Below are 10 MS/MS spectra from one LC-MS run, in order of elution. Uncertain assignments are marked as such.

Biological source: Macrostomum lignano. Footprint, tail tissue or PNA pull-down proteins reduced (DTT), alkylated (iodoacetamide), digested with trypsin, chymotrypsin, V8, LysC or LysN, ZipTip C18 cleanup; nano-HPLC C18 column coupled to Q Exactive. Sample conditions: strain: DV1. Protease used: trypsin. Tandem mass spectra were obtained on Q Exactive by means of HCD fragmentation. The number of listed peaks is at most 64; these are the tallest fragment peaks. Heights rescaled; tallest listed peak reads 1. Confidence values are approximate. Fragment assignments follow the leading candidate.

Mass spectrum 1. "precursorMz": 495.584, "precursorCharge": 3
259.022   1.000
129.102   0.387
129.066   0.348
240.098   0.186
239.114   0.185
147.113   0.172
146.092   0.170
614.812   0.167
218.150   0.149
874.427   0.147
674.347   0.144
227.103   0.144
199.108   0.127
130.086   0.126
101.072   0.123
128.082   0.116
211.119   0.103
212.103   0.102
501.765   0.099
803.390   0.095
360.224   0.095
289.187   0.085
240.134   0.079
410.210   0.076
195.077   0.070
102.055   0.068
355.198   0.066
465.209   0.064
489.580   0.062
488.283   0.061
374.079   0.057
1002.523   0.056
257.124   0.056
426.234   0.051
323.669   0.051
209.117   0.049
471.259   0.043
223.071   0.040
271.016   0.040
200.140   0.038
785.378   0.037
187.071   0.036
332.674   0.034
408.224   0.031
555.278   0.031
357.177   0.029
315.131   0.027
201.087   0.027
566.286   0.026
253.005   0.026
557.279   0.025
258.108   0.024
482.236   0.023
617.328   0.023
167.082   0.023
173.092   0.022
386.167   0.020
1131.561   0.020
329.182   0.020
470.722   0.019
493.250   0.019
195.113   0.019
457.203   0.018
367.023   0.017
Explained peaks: 147.113 is y(1) +K | 218.150 is y(2) +A | 329.182 is y(6)^2 | 614.812 is y(12)^2 | 410.210 is y(12)^3 | 257.124 is b(2) +QQ | 129.102 is y(1)-18 | 130.086 is y(1)-17 | 200.140 is y(2)-18 | 239.114 is b(2)-18 | 240.098 is b(2)-17 | 101.072 is a(1) | 489.580 is precursor-18^3
Candidates:
1) QQLNASADDQPVAK - good
Modified residues: none
Residues the ladder does not order: L3-D8, D9-V12

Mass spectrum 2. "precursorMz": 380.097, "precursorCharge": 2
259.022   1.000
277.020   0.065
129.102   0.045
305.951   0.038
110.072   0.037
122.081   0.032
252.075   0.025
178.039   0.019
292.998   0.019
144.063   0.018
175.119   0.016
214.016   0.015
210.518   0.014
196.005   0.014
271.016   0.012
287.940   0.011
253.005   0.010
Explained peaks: no ion series assigned
Candidates: no reliable match

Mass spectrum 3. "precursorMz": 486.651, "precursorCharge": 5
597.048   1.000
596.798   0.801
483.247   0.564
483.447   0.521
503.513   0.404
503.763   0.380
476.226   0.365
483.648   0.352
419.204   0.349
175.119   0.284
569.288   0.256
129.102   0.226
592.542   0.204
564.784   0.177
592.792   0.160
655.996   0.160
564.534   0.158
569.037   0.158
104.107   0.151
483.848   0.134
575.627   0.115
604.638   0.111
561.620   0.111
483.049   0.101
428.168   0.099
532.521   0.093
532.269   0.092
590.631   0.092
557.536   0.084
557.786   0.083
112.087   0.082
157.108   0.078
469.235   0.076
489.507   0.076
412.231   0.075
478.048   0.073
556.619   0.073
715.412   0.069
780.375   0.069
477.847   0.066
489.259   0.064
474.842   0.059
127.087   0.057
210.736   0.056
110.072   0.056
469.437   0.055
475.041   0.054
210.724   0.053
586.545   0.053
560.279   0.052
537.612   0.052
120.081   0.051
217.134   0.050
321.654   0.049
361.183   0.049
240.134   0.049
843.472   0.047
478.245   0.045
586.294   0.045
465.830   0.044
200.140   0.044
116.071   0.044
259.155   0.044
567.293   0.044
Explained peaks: no ion series assigned
Candidates: no peptide assigned

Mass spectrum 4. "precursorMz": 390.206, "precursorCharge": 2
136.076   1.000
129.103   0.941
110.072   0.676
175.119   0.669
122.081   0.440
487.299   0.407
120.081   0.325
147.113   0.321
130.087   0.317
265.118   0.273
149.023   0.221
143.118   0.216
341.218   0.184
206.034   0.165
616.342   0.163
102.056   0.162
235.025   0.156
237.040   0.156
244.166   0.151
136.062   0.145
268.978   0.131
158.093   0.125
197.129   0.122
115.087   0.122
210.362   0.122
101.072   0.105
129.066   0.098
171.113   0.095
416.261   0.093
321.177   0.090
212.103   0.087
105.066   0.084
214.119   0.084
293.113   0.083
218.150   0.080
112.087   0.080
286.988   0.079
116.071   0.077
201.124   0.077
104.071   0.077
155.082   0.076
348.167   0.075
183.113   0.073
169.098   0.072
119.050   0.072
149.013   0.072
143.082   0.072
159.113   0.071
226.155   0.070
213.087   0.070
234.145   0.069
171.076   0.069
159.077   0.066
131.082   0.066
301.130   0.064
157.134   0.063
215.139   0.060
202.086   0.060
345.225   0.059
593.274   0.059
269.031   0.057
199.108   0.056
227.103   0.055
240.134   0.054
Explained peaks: 175.119 is y(1) +R | 345.225 is y(3) +AV | 416.261 is y(4) +A | 487.299 is y(5) +A | 616.342 is y(6) +E | 293.113 is b(2) +YE | 158.093 is y(1)-17 | 265.118 is a(2) | 214.119 is internal AAA | 102.056 is Imm-E | 112.087 is Imm-R-17 | 136.076 is Imm-Y
Candidates:
1) YEAAAVR - good
Modified residues: none
Residues the ladder does not order: A5-V6

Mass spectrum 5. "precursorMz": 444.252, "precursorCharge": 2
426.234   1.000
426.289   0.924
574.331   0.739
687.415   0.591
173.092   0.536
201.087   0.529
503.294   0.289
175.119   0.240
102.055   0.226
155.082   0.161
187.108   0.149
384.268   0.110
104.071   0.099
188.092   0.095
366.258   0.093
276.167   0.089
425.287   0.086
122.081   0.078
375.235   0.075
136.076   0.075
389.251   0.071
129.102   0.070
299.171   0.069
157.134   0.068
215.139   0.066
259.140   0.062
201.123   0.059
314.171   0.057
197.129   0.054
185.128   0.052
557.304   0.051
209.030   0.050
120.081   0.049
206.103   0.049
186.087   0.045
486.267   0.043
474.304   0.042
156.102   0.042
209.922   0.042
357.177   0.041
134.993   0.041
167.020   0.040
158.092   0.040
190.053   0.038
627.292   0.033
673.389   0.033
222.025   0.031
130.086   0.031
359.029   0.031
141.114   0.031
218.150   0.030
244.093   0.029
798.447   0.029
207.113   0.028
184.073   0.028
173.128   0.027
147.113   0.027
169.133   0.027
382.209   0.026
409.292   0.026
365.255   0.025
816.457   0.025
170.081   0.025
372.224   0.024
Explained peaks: 175.119 is y(1) +R | 276.167 is y(2) +T | 389.251 is y(3) +L | 503.294 is y(4) +N | 574.331 is y(5) +A | 687.415 is y(6) +I | 816.457 is y(7) +E | 201.087 is b(2) +AE | 314.171 is b(3) +I | 158.092 is y(1)-17 | 259.140 is y(2)-17 | 372.224 is y(3)-17 | 486.267 is y(4)-17 | 557.304 is y(5)-17 | 798.447 is y(7)-18 | 173.092 is a(2) | 157.134 is internal IA-28 | 185.128 is internal IA | 186.087 is internal AN | 197.129 is internal LT-18 | 215.139 is internal LT | 299.171 is internal IAN | 102.055 is Imm-E
Candidates:
1) AEIANLTR - good
Modified residues: none
Residues the ladder does not order: none

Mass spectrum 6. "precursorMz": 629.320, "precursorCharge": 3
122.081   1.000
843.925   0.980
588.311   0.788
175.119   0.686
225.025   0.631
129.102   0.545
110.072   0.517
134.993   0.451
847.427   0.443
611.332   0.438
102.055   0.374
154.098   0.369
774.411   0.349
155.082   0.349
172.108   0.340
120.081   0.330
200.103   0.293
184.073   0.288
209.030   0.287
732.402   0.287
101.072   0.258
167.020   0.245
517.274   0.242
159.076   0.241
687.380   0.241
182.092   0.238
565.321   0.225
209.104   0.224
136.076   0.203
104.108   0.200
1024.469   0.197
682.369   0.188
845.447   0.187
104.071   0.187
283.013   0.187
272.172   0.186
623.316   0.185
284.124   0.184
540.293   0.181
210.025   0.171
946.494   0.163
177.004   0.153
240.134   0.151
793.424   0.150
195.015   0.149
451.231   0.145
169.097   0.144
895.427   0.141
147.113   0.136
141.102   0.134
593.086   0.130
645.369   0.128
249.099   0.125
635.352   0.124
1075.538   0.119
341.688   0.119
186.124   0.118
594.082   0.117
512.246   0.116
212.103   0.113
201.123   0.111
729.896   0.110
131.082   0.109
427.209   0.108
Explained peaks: 175.119 is y(1) +R | 517.274 is y(4) +NID | 588.311 is y(5) +A | 687.380 is y(6) +V | 774.411 is y(7) +S | 845.447 is y(8) +A | 843.925 is y(16)^2 | 200.103 is b(2) +QA | 182.092 is b(2)-18 | 895.427 is b(9)-17 | 1024.469 is b(10)-17 | 512.246 is b(10)-18^2 | 101.072 is a(1) | 172.108 is a(2) | 623.316 is precursor-18^3 | 102.055 is Imm-E
Candidates:
1) QAPLRSDSGEASVANIDR - good
Modified residues: none
Residues the ladder does not order: Q1-A2, P3-E10, N15-D17
Probable second peptide in the scan: HAAFLAAQEVDSSTGKPR (3+), giving 209.104 is b(2) | 272.172 is y(2) | 427.209 is b(4) | 540.293 is b(5) | 611.332 is b(6) | 645.369 is y(6) | 682.369 is b(7) | 732.402 is y(7) | 847.427 is y(8) | 946.494 is y(9) | 1075.538 is y(10)

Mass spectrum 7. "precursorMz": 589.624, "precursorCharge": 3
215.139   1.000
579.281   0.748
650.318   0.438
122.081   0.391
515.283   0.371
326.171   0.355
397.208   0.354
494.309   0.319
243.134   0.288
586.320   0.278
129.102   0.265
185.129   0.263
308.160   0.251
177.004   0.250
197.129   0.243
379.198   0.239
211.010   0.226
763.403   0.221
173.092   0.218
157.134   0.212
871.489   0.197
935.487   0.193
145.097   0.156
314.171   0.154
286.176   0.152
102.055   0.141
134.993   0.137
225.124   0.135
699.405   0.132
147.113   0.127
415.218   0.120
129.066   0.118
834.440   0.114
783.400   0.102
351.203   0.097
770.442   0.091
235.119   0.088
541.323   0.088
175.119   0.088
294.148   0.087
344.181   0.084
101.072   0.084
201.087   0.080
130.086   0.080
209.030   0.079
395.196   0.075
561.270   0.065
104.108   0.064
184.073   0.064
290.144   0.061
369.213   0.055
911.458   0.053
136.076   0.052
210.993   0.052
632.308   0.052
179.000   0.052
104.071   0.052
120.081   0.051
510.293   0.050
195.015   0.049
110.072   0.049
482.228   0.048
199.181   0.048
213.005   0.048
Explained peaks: 147.113 is y(1) +K | 494.309 is y(4) +PHL | 783.400 is y(7) +SSD | 911.458 is y(9) +GA | 185.129 is b(2) +LA | 314.171 is b(3) +E | 129.102 is y(1)-18 | 130.086 is y(1)-17 | 157.134 is a(2) | 286.176 is a(3) | 102.055 is Imm-E | 110.072 is Imm-H
Candidates:
1) LAEIEGAGDGASSDPHLK - good
Modified residues: none
Residues the ladder does not order: L1-A2, I4-D9, G10-A11, S12-D14, P15-L17
Probable second peptide in the scan: EITALAPSTM[+15.9949]K (2+), giving 243.134 is b(2) | 294.148 is y(2) | 344.181 is b(3) | 395.196 is y(3) | 415.218 is b(4) | 482.228 is y(4) | 579.281 is y(5) | 650.318 is y(6) | 763.403 is y(7) | 834.440 is y(8) | 935.487 is y(9)

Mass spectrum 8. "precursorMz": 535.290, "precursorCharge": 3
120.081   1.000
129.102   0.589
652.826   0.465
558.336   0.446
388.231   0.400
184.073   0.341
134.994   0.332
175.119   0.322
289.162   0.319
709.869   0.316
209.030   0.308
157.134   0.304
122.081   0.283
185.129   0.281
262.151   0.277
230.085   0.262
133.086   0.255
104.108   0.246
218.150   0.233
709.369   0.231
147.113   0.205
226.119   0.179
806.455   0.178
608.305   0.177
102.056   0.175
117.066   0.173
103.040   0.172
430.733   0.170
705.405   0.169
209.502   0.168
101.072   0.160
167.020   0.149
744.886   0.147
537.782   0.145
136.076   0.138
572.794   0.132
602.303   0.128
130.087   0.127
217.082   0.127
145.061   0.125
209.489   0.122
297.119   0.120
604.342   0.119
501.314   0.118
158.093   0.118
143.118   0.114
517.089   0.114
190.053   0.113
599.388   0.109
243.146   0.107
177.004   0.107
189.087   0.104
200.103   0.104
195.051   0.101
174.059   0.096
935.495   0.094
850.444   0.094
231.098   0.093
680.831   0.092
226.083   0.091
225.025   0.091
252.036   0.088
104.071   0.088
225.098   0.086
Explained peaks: 175.119 is y(1) +R | 289.162 is y(3) +GG | 388.231 is y(4) +V | 501.314 is y(5) +L | 558.336 is y(6) +G | 705.405 is y(7) +F | 806.455 is y(8) +T | 935.495 is y(9) +E | 158.093 is y(1)-17 | 225.098 is b(2)-18 | 226.083 is b(2)-17 | 297.119 is b(3)-17 | 101.072 is a(1) | 102.056 is Imm-E | 120.081 is Imm-F
Candidates:
1) QNALNKETFGLVGGR - firm
Modified residues: none
Residues the ladder does not order: Q1-K6

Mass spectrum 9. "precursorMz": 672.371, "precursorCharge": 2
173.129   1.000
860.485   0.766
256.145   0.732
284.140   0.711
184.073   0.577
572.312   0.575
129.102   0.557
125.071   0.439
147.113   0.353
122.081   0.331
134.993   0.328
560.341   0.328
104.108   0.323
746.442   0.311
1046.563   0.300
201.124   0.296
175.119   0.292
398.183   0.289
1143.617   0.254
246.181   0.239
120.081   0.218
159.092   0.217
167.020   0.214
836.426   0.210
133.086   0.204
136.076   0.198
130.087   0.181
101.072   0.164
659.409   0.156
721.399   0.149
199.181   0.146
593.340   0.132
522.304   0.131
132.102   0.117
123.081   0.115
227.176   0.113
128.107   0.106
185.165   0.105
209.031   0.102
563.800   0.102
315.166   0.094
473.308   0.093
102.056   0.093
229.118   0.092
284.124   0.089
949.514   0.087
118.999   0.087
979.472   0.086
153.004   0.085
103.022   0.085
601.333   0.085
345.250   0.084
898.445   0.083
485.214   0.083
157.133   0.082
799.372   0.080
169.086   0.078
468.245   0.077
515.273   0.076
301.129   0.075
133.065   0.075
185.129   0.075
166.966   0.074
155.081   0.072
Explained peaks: no ion series assigned
Candidates: unidentified

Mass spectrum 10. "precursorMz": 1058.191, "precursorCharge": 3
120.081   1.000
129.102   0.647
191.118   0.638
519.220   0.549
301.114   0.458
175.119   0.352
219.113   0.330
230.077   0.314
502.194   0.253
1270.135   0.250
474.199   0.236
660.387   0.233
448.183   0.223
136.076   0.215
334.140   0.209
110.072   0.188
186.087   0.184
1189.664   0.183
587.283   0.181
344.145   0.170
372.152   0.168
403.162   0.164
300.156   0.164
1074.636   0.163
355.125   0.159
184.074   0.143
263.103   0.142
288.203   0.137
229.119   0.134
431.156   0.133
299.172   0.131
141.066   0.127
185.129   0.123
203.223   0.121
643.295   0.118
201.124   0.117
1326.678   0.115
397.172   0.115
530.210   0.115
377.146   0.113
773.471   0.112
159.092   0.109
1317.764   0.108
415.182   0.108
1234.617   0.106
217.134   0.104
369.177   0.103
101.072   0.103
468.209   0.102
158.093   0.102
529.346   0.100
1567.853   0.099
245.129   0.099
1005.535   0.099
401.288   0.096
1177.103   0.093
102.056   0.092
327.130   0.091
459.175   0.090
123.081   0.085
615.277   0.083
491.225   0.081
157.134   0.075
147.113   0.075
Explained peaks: no ion series assigned
Candidates: unidentified